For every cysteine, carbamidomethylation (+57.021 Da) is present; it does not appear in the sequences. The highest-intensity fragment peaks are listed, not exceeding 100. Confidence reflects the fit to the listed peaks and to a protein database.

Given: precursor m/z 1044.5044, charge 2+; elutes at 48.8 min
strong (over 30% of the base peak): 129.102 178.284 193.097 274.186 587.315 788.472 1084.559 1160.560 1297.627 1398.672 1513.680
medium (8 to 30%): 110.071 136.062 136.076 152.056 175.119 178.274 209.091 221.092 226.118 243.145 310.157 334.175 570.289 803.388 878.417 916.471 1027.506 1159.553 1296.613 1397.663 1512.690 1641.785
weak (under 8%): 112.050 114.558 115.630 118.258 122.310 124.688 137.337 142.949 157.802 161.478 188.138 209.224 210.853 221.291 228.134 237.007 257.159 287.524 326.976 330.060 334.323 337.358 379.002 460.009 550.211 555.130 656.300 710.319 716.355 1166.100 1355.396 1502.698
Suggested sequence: GYLNKDTHDQLSEPSEVR 99%
Molecular formula: C88H138N26O33 | Calculated monoisotopic mass: 2086.9920 Da | Precursor error: +1.1 ppm | Bond coverage: 12 of 17 | From protein: Plectin (Plec, Q9QXS1) | Position in protein: 3971-3988 | Measured neutral mass: 2086.994 Da | Residues the ladder does not order: G1-Y2, N4-K5, D9-Q10, P14-E16
Marked peaks: y1 (175.119); y2 (274.186); y5 (587.315); y6 (716.355); y7 (803.388); y8 (916.471); y10 (1159.553); y11 (1296.613); y12 (1397.663); y13 (1512.690); b2 (221.092); b3 (334.175); y2-NH3 (257.159); y5-NH3 (570.289); y9-NH3 (1027.506); a2 (193.097); internal LN (228.134); internal NK (243.145); immonium H (110.071); immonium Y (136.076)

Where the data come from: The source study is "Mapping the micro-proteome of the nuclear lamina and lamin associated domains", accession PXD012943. Sample from Mus musculus. Enzymatic digestion was performed using trypsin. MS2 spectra: HCD, acquired on LTQ Orbitrap.